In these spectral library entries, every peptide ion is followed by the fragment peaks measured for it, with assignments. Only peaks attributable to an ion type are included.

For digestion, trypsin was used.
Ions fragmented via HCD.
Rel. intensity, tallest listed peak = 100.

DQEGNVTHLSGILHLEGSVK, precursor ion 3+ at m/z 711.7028
```
(110.072, 91%) [immonium H]
(129.103, 81%) [y1-H2O]
(130.087, 52%) [y1-NH3]
(147.113, 85%) [y1]
(226.082, 100%) [b2-H2O]
(227.063, 26%) [b2-NH3]
(244.092, 66%) [b2]
(258.146, 27%) [int LSG]
(387.193, 25%) [int LEGS]
(390.238, 22%) [y4]
(518.286, 30%) [y10-NH3 2+]
(519.284, 43%) [y5]
(632.362, 33%) [y6]
(695.394, 23%) [y13 2+]
(745.922, 26%) [y14 2+]
(769.428, 36%) [y7]
(880.988, 25%) [y17 2+]
(882.513, 22%) [y8]
(936.501, 22%) [y18-H2O 2+]
(945.523, 23%) [y18 2+]
(1139.651, 43%) [y11]
(1252.742, 23%) [y12]
```
ID confidence: 99%

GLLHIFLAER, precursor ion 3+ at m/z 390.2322
```
(110.072, 42%) [immonium H]
(112.088, 4%) [immonium R-NH3]
(120.081, 100%) [immonium F]
(143.118, 61%) [a2]
(158.093, 7%) [y1-NH3]
(171.113, 7%) [b2]
(175.120, 39%) [y1]
(287.137, 4%) [y2-NH3]
(304.165, 7%) [y2]
(358.175, 5%) [y3-NH3]
(364.237, 12%) [int LLH]
(375.200, 34%) [y3]
(421.255, 7%) [b4]
(443.253, 10%) [y7 2+]
(488.285, 17%) [y4]
(534.345, 5%) [b5]
(635.354, 29%) [y5]
(681.406, 5%) [b6]
(748.438, 35%) [y6]
```
ID confidence: 99%